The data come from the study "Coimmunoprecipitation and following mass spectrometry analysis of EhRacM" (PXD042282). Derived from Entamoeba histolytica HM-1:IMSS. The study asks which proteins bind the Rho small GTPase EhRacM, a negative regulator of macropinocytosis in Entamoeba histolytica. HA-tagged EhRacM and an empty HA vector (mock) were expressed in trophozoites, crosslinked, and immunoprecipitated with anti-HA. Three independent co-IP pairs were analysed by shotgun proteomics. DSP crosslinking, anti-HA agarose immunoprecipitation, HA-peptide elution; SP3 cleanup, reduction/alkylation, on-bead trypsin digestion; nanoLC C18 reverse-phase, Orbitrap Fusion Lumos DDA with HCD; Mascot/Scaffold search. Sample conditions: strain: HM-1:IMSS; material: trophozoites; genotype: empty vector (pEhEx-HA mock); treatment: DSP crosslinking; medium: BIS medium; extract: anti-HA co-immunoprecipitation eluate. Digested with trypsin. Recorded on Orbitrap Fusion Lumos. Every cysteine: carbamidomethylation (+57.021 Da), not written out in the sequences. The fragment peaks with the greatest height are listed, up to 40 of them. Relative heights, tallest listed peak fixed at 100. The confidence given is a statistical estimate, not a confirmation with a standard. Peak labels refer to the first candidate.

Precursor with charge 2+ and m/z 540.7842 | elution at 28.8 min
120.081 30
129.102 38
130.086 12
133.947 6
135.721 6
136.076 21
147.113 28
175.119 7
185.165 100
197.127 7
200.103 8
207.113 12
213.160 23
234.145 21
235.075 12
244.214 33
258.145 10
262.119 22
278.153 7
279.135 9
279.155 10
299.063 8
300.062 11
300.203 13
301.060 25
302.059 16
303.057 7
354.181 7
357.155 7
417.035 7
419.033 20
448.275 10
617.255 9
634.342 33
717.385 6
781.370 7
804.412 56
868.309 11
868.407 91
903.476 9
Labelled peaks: y(1) +K (147.113); y(2) +S (234.145); y(4) +TI (448.275); y(6) +GE (634.342); y(7) +M[+15.9949] (781.370); y(8) +S (868.407); b(2) +IV (213.160); y(1)-H2O (129.102); y(1)-NH3 (130.086); y(8)-CH4SO (804.412); y(9)-CH4SO (903.476); a(2) (185.165); internal-SM[+15.9949] (235.075)
Likeliest peptide: IVSM[+15.9949]GETISK
Posterior probability: 99%
Also possible: nothing close
Theoretical neutral mass: 1079.5533 Da | Explained intensity: 57% | Precursor neutral mass: 1079.554 Da